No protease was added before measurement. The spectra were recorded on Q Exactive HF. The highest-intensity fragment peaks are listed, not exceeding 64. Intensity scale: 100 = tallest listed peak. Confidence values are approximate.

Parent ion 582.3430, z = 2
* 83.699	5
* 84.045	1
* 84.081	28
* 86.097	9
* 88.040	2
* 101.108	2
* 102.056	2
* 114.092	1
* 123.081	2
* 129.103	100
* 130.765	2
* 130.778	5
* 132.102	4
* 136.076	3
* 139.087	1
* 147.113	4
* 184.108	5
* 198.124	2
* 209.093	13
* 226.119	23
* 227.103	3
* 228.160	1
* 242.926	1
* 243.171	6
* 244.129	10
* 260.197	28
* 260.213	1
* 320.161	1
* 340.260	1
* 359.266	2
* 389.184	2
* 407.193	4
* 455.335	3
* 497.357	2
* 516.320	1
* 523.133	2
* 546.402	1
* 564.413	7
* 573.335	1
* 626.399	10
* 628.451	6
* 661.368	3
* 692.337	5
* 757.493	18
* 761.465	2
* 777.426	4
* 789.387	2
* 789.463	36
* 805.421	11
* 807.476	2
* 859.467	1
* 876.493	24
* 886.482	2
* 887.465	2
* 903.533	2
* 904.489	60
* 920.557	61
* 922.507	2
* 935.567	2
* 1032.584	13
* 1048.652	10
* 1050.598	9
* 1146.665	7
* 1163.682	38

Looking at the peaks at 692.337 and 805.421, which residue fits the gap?
The interval measures 113.084 and matches leucine or isoleucine (L/I), residue mass 113.084.

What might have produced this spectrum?
- DKYERLVKL	high, 99%

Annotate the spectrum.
{"imm E-H2O": 84.045, "imm K-NH3": 84.081, "imm L/I": 86.097, "a1": 88.040, "imm K": 101.108, "imm E": 102.056, "y1-H2O": 114.092, "y1": 132.102, "imm Y": 136.076, "b2-H2O": 226.119, "b2-NH3": 227.103, "y2-NH3": 243.171, "b2": 244.129, "y2": 260.197, "y3": 359.266, "b3-H2O": 389.184, "b3": 407.193, "int. RLVK": 497.357, "y8-NH3(2+)": 516.320, "p-H2O(2+)": 573.335, "y5": 628.451, "b5": 692.337, "y6": 757.493, "a6": 777.426, "b6": 805.421, "a7": 876.493, "b7-H2O": 886.482, "b7-NH3": 887.465, "y7-NH3": 903.533, "b7": 904.489, "y7": 920.557, "b8": 1032.584, "y8": 1048.652, "p": 1163.682}

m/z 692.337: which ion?
The m/z 692.337 peak is b5, meaning the first 5 residues (DKYER), charge 1+.

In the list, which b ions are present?
b2, b3, b5, b6, b7 and b8.